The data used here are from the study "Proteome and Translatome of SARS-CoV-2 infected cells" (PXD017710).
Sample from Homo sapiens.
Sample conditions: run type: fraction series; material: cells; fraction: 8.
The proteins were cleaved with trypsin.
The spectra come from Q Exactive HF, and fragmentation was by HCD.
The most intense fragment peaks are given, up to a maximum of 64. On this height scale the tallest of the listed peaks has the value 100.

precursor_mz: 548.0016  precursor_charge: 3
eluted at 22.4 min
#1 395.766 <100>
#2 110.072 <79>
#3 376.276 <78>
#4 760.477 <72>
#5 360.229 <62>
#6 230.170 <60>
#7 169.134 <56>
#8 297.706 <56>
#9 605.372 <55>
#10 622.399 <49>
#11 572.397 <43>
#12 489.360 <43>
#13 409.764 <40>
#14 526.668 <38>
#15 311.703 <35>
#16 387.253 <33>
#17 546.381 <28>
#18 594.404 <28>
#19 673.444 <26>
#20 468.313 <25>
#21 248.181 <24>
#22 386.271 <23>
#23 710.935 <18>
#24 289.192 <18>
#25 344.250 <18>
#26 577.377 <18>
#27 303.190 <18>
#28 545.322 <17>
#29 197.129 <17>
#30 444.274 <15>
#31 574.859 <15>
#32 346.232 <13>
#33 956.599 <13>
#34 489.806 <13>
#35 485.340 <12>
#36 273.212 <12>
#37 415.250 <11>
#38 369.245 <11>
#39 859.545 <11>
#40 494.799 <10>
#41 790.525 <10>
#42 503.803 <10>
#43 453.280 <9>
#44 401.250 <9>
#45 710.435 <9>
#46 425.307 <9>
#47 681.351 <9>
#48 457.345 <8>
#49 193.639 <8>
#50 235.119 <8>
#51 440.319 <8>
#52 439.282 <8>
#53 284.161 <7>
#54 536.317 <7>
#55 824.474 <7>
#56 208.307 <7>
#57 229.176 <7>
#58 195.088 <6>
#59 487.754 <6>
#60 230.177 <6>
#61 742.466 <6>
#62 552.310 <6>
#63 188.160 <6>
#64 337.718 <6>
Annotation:
y1 +K[TMT6plex] 376.276
y2 +I 489.360
y5 +STM[Oxidation] 824.474
b1 +[TMT6plex]-R 386.271
b1^2 193.639
b2 +V 485.340
b3 +H 622.399
b3^2 311.703
b4^2 +P 360.229
b5^2 +V 409.764
b6^2 +S 453.280
b7^2 +T 503.803
y3-CH4SO 572.397
y4-CH4SO 673.444
y5-CH4SO 760.477
y6-CH4SO 859.545
y7-CH4SO 956.599
b2-NH3 468.313
b3-NH3 605.372
b3-NH3^2 303.190
b5-NH3^2 401.250
b6-H2O^2 444.274
b7-H2O^2 494.799
a2 457.345
a3 594.404
prec-CH4SO^3 526.668
int(PV-CO) 169.134
int(PV) 197.129
int(HP) 235.119
int(PVS) 284.161
immonium H 110.072
intact tag 230.170
Top candidate: [TMT6plex]-RVHPVSTM[Oxidation]IK[TMT6plex]
Confidence: 99%
PTMs: a TMT 6/10/11-plex tag on the N-terminus, oxidation on M8 and a TMT 6/10/11-plex tag on K10 | Monoisotopic mass: 1640.9802 Da | Precursor mass error: +1.7 ppm | Intensity explained: 65% | Backbone bonds with an ion: 9 of 9 | Protein match: L-lactate dehydrogenase A chain (LDHA, P00338) | Residues: 269-278 | Observed mass: 1640.983 Da | Residues the ladder does not order: none